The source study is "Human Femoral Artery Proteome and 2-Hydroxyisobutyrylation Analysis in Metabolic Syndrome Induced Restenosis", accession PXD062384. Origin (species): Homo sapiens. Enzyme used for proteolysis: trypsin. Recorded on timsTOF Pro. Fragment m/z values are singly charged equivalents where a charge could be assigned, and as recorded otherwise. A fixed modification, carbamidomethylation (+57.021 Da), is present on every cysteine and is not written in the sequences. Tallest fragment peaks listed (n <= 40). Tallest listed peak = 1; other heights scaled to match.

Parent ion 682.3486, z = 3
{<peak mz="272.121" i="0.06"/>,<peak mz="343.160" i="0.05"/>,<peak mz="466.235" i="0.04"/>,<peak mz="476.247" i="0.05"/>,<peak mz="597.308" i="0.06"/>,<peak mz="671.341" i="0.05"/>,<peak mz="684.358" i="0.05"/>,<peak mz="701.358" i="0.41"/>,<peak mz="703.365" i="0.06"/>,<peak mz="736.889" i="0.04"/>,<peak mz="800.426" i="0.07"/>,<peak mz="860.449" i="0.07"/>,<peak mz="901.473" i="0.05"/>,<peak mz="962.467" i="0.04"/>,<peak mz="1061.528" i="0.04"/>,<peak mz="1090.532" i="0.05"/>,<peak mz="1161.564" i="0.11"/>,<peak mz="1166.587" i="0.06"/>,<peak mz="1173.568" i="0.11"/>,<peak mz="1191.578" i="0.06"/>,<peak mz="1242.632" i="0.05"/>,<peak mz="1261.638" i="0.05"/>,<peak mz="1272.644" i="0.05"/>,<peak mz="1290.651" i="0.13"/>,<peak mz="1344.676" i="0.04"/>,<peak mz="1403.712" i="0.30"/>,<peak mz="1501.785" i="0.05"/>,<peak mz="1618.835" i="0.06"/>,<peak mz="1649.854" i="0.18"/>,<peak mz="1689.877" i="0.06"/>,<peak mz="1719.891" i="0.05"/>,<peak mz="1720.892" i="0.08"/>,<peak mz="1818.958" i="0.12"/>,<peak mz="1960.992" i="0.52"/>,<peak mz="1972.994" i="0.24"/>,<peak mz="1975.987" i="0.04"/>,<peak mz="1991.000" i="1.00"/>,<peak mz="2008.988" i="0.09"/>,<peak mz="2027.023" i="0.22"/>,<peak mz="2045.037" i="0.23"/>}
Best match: GDVAFVK[Hex]HQTVPQNTGGK - very low
Measured neutral mass: 2044.024 Da
Identified fragments: y5+ = 476.247 | y7+ = 701.358 | y8+ = 800.426 | y9+ = 901.473 | y11+ = 1166.587 | b3+ = 272.121 | b4+ = 343.160 | b11+ = 1344.676 | p+ = 2045.037